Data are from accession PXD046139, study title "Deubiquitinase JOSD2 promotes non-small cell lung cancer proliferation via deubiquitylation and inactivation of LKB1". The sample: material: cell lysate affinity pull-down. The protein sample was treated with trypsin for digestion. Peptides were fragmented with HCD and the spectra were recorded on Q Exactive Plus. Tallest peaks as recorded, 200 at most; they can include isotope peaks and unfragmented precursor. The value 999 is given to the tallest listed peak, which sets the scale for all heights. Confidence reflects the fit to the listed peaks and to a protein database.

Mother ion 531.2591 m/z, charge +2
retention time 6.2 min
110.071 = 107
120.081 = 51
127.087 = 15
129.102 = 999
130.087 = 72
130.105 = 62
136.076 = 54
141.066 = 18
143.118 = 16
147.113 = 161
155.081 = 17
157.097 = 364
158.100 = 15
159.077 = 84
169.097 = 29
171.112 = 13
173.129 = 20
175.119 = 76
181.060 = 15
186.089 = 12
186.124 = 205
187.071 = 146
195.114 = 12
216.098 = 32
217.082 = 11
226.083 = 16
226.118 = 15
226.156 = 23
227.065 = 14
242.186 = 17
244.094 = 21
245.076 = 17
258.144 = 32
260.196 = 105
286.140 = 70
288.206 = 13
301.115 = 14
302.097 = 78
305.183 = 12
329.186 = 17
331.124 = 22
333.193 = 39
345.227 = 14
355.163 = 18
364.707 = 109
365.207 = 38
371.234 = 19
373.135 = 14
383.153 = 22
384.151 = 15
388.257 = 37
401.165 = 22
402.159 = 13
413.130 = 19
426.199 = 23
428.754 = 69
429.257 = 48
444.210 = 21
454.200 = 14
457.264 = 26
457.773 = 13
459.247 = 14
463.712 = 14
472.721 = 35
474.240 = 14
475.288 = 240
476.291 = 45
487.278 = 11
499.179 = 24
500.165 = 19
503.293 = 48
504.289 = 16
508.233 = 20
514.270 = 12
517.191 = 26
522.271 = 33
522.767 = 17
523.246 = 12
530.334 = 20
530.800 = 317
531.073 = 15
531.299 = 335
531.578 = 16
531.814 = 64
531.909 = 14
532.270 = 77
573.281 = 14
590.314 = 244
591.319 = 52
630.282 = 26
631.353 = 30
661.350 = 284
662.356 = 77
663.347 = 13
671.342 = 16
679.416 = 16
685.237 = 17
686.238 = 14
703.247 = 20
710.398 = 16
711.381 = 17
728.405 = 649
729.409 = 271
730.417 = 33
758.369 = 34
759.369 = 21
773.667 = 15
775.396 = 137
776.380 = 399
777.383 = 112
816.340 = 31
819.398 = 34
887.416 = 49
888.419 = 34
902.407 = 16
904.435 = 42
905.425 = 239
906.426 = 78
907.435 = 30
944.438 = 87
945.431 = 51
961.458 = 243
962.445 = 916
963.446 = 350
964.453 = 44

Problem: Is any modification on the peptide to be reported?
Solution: Yes, the following: deamidation on N4.

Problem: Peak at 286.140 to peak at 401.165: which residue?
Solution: The residue mass of asparagine (N) with deamidation is 115.027, which matches the gap of 115.025.

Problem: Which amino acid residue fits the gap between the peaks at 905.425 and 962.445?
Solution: Observed 57.020, residue mass 57.021, matched to glycine (G).

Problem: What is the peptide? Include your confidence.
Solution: VGEN(+0.98)ADSQIK
Confidence in the match: 99%

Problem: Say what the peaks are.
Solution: a2 129.10; y1-NH3 130.09; a2 13C 130.11; y1 147.11; b2 157.10; b2 13C 158.10; int. GE-CO 159.08; int. GE 187.07; int. SQ 216.10; int. EN(+0.98)-CO 217.08; int. EN(+0.98)-H2O 227.07; y2-H2O 242.19; int. EN(+0.98) 245.08; a3 258.14; y2 260.20; b3 286.14; int. GEN(+0.98) 302.10; int. DSQ 331.12; int. GEN(+0.98)A 373.14; b4-H2O 383.15; y3 388.26; b4 401.17; int. ADSQ 402.16; y8-H2O²⁺ 444.21; y9-H2O²⁺ 472.72; y4 475.29; y4 13C 476.29; y5-NH3 573.28; y5 590.31; y5 13C 591.32; y6 661.35; y6 13C 662.36; y7-H2O 758.37; y7-H2O 13C 759.37; y7 776.38; y7 13C 777.38; y8-H2O 887.42; y8-H2O 13C 888.42; y8 905.43; y8 13C 906.43; y8 13C2 907.44; y9-H2O 944.44; y9 962.45; y9 13C 963.45; y9 13C2 964.45